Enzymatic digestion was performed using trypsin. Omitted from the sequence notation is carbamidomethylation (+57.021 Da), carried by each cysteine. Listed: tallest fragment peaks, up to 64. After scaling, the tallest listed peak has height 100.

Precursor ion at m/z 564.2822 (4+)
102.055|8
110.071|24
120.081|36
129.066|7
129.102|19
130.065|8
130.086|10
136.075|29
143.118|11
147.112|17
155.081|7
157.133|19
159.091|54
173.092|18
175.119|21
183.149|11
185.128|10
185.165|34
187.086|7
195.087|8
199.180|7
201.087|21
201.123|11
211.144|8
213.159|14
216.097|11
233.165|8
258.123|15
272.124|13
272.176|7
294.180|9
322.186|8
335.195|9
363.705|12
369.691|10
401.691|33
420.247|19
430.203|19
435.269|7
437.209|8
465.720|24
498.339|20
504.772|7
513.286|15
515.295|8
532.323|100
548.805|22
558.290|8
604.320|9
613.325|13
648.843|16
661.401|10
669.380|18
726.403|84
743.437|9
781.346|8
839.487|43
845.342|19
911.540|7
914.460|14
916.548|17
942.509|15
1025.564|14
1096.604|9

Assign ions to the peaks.
175.119: y1+; 322.186: y2+; 435.269: y3+; 532.323: y4+; 669.380: y5+; 335.195: y5++; 726.403: y6+; 363.705: y6++; 839.487: y7+; 420.247: y7++; 1025.564: y8+; 513.286: y8++; 1096.604: y9+; 548.805: y9++; 613.325: y10++; 648.843: y11++; 129.066: b2+; 845.342: b9+; 515.295: y4-NH3+; 504.772: y8-NH3++; 604.320: y10-H2O++; 781.346: b9-CH4SO+; 155.081: int GP; 157.133: int IA-CO; 173.092: int AE-CO; 183.149: int PI-CO; 185.128: int IA; 195.087: int GH; 201.087: int AE; 211.144: int PI; 258.123: int AW; 272.124: int AEA; 102.055: immonium E; 110.071: immonium H; 120.081: immonium F; 159.091: immonium W

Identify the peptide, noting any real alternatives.
1. AGPM(ox)DKGDGIAEAWLGHPIFR: confident, 99%

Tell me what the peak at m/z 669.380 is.
The peak at m/z 669.380 comes from y5+, that is, the last 5 residues (HPIFR), charge 1+.